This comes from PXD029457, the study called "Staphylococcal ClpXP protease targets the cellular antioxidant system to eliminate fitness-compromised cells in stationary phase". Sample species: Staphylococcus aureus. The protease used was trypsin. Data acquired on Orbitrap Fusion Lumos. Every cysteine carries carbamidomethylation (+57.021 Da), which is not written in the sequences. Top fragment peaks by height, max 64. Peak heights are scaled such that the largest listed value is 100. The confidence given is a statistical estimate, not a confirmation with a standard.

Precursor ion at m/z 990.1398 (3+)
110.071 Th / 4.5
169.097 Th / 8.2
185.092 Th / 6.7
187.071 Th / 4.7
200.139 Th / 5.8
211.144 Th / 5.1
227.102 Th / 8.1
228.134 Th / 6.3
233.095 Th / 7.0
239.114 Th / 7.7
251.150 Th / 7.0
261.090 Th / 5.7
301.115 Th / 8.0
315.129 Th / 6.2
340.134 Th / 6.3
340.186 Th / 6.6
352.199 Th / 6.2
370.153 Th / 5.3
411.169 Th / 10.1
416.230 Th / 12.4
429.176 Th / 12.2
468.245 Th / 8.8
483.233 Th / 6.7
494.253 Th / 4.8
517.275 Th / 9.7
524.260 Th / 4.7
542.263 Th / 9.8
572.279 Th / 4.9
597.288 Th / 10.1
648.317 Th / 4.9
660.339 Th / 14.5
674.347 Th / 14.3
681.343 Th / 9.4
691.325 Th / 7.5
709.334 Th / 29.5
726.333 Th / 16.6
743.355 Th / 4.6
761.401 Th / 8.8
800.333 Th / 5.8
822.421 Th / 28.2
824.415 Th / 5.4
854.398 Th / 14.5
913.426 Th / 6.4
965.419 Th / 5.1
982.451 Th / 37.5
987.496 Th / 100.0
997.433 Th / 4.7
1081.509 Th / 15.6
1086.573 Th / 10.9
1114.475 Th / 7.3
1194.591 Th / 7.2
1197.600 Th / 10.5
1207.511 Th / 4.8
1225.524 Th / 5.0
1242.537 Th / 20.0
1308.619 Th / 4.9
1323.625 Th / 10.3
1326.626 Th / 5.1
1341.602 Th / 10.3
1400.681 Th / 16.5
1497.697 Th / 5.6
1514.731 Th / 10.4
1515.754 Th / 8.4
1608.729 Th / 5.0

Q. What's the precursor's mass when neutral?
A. First m/z − 1.00728, then × 3: 2967.398 Da.

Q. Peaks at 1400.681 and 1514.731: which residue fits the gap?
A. Here the gap is 114.050, a match for asparagine (N) with its residue mass of 114.043.

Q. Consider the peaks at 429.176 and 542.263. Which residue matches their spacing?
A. The peaks are 113.087 apart, matching leucine or isoleucine (L/I) with residue mass 113.084.

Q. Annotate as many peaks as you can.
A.
416.230: y_3
517.275: y_4
648.317: y_5
761.401: y_6
987.496: y_8
494.253: y_8(2+)
1086.573: y_9
1400.681: y_12
1514.731: y_13
261.090: b_2
429.176: b_4
542.263: b_5
1114.475: b_10
1242.537: b_11
1341.602: b_12
1197.600: y_10-17
1326.626: y_11-17
1497.697: y_13-17
340.134: b_3-18
411.169: b_4-18
524.260: b_5-18
1225.524: b_11-17
1608.729: b_15-17
233.095: a_2
169.097: int. PA
187.071: int. GE
200.139: int. QV-28
227.102: int. PE
228.134: int. QV
239.114: int. TH
251.150: int. HL
301.115: int. NGE
315.129: int. GEQ
340.186: int. PEL
352.199: int. THL
370.153: int. MTH
468.245: int. PALGE
597.288: int. PALGEE
709.334: int. PELMTH
110.071: imm(H)

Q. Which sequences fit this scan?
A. EMPALGEEEQQVINGEQVPELMTHLF
Assignment confidence: 0.99

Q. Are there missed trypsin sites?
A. The peptide contains none.

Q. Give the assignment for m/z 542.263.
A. At m/z 542.263 the ion is b_5, which denotes the first 5 residues (EMPAL), charge 1+.

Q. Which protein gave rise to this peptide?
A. Glutamate--tRNA ligase (gltX, P67021), residues 390 to 415.

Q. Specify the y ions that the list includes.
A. y3, y4, y5, y6, y8, y9, y12 and y13.